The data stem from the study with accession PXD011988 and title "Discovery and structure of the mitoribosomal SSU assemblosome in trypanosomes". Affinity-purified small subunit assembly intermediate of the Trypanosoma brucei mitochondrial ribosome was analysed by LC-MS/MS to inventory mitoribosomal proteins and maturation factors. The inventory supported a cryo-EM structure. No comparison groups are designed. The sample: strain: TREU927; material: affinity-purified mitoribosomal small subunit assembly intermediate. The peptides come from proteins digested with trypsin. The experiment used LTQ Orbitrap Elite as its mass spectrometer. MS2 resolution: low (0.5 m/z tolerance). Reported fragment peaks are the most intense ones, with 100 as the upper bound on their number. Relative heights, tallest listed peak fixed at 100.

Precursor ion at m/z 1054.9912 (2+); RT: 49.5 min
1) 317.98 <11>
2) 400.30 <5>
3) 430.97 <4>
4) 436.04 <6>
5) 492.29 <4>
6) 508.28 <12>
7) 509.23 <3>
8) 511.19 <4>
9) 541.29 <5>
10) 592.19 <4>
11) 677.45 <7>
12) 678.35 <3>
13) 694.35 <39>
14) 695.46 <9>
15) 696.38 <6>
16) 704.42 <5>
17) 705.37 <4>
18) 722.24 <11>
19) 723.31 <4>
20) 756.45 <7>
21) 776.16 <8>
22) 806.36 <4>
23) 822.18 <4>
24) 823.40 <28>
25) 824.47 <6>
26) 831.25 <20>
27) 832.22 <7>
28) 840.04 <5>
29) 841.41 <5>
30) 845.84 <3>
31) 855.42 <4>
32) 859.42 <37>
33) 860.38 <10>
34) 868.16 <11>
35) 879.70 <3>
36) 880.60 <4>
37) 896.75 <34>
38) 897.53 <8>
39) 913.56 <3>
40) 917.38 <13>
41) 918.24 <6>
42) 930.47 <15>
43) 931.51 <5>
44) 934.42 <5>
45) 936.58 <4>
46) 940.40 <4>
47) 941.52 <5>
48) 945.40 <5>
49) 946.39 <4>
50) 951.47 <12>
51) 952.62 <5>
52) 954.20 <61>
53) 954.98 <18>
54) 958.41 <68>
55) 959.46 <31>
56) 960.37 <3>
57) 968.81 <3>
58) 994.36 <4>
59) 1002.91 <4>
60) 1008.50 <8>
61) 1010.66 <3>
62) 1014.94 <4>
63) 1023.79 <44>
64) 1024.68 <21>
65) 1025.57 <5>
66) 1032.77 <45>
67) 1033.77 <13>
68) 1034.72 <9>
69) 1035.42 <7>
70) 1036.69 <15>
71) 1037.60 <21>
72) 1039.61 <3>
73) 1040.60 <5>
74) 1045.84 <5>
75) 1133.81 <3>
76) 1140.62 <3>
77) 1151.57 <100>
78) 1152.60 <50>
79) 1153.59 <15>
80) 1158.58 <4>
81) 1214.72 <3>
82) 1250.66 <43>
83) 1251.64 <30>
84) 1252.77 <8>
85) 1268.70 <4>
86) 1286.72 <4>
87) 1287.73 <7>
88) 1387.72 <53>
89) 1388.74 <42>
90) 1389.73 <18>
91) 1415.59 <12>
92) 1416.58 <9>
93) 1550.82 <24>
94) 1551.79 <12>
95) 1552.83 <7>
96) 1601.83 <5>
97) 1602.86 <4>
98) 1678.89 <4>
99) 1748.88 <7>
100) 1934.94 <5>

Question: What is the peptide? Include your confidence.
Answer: SDDLQYHVVTQEWFGER
Confidence: 99%

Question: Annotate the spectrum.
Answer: 317.98 [b3]; 508.28 [y4]; 509.23 [y4 isotope]; 541.29 [b5-H2O]; 694.35 [y5]; 695.46 [y5 isotope]; 704.42 [b6-H2O]; 722.24 [b6]; 723.31 [b6 isotope]; 806.36 [y6-NH3]; 823.40 [y6]; 824.47 [y6 isotope]; 831.25 [a7 or y13-H2O 2+]; 840.04 [y13 2+]; 841.41 [b7-H2O]; 859.42 [b7]; 860.38 [b7 isotope]; 896.75 [y14 2+]; 930.47 [a8]; 934.42 [y7-NH3]; 940.40 [b8-H2O]; 941.52 [b8-NH3]; 951.47 [y7]; 952.62 [y7 isotope]; 954.20 [y15 2+]; 958.41 [b8]; 959.46 [b8 isotope]; 1035.42 [y8-NH3]; 1039.61 [b9-H2O]; 1040.60 [b9-NH3]; 1140.62 [b10-H2O]; 1151.57 [y9]; 1152.60 [y9 isotope]; 1158.58 [b10]; 1250.66 [y10]; 1251.64 [y10 isotope]; 1268.70 [b11-H2O]; 1286.72 [b11]; 1387.72 [y11]; 1388.74 [y11 isotope]; 1415.59 [b12]; 1416.58 [b12 isotope]; 1550.82 [y12]; 1551.79 [y12 isotope]; 1601.83 [b13]; 1602.86 [b13 isotope]; 1678.89 [y13]; 1748.88 [b14]; 1934.94 [b16]

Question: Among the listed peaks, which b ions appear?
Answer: b3, b6, b7, b8, b10, b11, b12, b13, b14 and b16.